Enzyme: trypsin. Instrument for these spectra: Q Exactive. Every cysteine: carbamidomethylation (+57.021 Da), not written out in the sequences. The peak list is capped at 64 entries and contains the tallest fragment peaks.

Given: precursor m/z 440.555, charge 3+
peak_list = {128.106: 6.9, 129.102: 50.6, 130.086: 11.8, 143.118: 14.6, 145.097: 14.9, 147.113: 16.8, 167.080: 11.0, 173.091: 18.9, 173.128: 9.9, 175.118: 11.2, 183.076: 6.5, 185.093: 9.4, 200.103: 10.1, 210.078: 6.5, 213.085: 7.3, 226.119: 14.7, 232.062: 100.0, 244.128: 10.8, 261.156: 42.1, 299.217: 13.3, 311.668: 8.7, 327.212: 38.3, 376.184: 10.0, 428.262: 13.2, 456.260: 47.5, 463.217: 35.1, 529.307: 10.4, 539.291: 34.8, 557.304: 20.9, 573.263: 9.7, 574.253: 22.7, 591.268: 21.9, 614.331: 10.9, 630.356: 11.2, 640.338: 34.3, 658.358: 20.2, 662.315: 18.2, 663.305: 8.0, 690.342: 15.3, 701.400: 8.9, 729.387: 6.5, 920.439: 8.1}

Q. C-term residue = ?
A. It is lysine (K).

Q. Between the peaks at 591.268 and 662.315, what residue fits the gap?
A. For a gap of 71.047, the match is alanine (A), with residue mass 71.037.

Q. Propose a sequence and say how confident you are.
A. RAVETTAQSDNK (confidence 0.99)

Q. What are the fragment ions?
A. 129.102 y1-H2O | 130.086 y1-NH3 | 145.097 int TA-CO | 147.113 y1 | 173.091 int TA | 200.103 int AQ | 244.128 y2-NH3 | 261.156 y2 | 299.217 a3 | 327.212 b3 | 376.184 y3 | 428.262 a4 | 456.260 b4 | 463.217 y4 | 529.307 a5 | 539.291 b5-H2O | 557.304 b5 | 573.263 y5-H2O | 574.253 y5-NH3 | 591.268 y5 | 630.356 a6 | 640.338 b6-H2O | 658.358 b6 | 662.315 y6 | 701.400 a7 | 729.387 b7

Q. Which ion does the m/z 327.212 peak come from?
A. The ion b3 gives the peak at m/z 327.212; it corresponds to the first 3 residues (RAV), charge 1+.

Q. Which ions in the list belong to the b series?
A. b3, b4, b5, b6 and b7.

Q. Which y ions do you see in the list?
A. y1, y2, y3, y4, y5 and y6.